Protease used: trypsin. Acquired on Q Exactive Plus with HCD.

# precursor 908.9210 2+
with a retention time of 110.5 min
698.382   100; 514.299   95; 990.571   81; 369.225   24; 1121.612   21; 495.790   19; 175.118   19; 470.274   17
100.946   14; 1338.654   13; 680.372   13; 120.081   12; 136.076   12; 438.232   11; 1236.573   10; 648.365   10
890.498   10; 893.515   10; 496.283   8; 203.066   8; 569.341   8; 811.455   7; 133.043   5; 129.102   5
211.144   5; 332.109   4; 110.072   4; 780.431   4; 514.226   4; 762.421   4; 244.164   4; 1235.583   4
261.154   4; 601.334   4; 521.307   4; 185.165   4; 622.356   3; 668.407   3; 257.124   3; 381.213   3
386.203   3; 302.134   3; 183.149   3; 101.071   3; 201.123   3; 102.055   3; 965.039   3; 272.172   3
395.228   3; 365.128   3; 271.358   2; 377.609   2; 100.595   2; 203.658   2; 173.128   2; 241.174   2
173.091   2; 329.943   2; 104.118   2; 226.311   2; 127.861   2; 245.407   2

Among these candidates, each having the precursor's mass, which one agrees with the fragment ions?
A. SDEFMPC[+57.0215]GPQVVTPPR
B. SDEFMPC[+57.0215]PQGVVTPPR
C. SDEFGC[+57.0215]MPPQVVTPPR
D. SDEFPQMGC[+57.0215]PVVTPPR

Answer: C (SDEFGC[+57.0215]MPPQVVTPPR).

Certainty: 99%
What each peak is: [(101.071, "immonium Q"), (102.055, "immonium E"), (120.081, "immonium F"), (133.043, "immonium C(cam)"), (175.118, "y1"), (203.066, "b2"), (272.172, "y2"), (332.109, "b3"), (365.128, "internal FGC[+57.0215]"), (369.225, "y3"), (395.228, "internal VTPP"), (470.274, "y4"), (495.790, "y9^2+"), (521.307, "internal PPQVV"), (569.341, "y5"), (622.356, "internal PPQVVT"), (668.407, "y6"), (893.515, "y8"), (990.571, "y9"), (1121.612, "y10"), (1338.654, "y12")]